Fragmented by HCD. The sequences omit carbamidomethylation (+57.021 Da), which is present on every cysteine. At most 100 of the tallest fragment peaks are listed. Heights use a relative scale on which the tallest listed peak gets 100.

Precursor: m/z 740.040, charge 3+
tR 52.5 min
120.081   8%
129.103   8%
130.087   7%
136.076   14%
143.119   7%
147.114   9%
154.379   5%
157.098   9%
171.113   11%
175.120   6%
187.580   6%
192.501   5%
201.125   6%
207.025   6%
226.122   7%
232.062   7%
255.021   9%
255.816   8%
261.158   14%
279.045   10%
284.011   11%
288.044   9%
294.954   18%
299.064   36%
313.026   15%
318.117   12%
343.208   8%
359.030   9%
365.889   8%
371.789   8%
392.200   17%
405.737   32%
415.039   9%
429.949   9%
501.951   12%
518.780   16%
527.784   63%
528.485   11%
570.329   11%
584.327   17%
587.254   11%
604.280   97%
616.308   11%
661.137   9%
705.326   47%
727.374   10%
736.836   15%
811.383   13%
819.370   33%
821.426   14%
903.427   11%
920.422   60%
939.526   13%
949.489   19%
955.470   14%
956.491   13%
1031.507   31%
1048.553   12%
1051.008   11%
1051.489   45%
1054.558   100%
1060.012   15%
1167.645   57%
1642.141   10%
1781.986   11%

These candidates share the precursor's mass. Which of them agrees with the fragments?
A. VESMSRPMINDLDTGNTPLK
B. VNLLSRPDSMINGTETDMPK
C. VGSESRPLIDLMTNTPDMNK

Chosen: C (VGSESRPLIDLMTNTPDMNK). Matches (b and y ions) = 3 for A, 2 for B and 16 for C.

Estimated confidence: 99%
Annotation: {"b10": 1054.558, "y5": 604.280, "b10++": 527.784, "y8": 920.422, "b11": 1167.645, "y6": 705.326, "y7": 819.370, "y18++": 1031.507, "y3": 392.200, "b11++": 584.327, "b10-H2O++": 518.780, "y19++": 1060.012, "y2": 261.158, "b9": 939.526, "y5-NH3": 587.254, "b6": 616.308, "y19-H2O++": 1051.008, "b2": 157.098, "y1": 147.114, "a2": 129.103, "b3-H2O": 226.122, "y1-NH3": 130.087}